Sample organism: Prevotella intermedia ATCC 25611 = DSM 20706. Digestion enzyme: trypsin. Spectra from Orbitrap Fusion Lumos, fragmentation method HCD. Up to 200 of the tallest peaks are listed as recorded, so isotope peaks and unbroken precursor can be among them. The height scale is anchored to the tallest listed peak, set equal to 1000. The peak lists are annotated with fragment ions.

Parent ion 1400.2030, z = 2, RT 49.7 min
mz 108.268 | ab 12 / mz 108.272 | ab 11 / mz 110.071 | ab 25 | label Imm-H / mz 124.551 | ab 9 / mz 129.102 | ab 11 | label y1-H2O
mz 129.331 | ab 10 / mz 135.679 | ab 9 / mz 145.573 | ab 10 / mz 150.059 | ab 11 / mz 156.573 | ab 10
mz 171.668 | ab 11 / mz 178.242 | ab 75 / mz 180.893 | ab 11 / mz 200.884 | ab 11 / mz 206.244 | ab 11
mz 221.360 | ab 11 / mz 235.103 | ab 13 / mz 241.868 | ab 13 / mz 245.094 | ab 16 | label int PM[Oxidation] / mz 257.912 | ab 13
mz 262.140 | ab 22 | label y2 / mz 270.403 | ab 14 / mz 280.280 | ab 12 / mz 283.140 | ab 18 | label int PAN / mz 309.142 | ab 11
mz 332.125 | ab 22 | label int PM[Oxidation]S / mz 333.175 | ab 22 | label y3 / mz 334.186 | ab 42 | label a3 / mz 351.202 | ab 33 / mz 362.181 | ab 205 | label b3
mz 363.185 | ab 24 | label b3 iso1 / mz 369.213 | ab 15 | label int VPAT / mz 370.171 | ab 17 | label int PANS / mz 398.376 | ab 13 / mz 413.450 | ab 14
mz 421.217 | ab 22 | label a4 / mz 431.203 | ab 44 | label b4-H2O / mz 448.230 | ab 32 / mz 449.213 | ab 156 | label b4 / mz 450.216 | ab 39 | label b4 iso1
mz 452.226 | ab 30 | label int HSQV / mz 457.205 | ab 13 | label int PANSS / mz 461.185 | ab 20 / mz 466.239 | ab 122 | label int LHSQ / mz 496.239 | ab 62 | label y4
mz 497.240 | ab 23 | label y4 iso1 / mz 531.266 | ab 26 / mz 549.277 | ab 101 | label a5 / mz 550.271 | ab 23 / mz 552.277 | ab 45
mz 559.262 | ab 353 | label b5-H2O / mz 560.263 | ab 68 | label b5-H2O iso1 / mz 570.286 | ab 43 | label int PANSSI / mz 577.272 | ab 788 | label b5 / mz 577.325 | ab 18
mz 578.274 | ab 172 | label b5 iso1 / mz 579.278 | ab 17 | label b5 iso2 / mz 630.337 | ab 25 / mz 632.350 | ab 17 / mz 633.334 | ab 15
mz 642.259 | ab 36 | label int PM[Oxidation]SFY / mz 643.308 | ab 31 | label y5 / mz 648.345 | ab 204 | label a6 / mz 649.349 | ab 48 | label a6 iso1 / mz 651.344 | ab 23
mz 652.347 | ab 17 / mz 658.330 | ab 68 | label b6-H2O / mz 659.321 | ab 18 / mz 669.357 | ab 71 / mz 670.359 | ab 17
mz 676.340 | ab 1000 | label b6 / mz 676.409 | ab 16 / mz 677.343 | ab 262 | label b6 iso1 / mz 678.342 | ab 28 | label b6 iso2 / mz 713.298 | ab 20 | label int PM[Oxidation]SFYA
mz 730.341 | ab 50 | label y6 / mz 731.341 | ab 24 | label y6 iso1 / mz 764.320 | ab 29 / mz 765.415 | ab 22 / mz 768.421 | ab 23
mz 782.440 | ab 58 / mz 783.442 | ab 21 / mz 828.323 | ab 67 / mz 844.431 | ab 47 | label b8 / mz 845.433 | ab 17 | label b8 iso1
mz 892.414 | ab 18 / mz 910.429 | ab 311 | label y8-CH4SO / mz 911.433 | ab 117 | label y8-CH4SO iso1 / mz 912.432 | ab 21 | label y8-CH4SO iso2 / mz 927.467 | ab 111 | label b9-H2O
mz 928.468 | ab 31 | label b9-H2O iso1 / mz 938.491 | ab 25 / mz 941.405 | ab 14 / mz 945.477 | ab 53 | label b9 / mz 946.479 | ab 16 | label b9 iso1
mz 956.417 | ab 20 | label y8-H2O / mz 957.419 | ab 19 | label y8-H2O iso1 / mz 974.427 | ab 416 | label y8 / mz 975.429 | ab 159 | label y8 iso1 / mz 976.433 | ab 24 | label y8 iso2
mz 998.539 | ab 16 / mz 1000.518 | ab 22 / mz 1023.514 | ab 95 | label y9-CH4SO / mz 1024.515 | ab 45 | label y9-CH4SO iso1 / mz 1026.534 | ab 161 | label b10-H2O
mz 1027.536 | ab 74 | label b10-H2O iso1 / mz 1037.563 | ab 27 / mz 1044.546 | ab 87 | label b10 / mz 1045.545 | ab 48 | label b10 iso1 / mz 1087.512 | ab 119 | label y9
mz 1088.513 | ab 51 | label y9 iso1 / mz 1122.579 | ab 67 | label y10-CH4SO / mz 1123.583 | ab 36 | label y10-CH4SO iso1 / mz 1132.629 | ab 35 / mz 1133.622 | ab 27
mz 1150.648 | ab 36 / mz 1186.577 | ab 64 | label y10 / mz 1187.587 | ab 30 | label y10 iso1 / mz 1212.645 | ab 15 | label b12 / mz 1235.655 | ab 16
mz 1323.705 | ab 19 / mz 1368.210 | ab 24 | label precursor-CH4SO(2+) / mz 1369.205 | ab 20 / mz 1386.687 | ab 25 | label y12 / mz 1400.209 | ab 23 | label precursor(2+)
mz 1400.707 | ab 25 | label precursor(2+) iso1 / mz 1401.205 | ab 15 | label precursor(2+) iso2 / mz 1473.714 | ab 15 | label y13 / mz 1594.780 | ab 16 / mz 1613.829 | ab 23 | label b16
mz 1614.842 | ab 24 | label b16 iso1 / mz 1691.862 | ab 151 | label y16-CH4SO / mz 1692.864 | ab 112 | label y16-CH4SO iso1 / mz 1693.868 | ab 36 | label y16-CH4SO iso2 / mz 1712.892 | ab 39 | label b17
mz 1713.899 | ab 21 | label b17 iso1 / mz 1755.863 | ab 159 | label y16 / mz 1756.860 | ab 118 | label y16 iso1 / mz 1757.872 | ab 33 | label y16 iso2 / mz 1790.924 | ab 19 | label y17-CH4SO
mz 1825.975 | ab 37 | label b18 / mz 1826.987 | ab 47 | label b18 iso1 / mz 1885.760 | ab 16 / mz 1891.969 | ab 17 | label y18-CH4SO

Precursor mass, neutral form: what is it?
By the relation M = (m/z − 1.00728) × 2, M is 2798.391 Da.

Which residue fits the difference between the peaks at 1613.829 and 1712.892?
Gap: 99.063 | Match: valine (V) | Residue mass: 99.068

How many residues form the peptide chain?
The peptide is 26 residues long.

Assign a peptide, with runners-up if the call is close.
[Gln->pyro-Glu]-QLHSQVPATVPANSSIVLPM[Oxidation]SFYADK
Estimated probability: 99%

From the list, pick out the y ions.
y2, y3, y4, y5, y6, y8, y9, y10, y12, y13 and y16.

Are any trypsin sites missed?
Missed cleavages: none.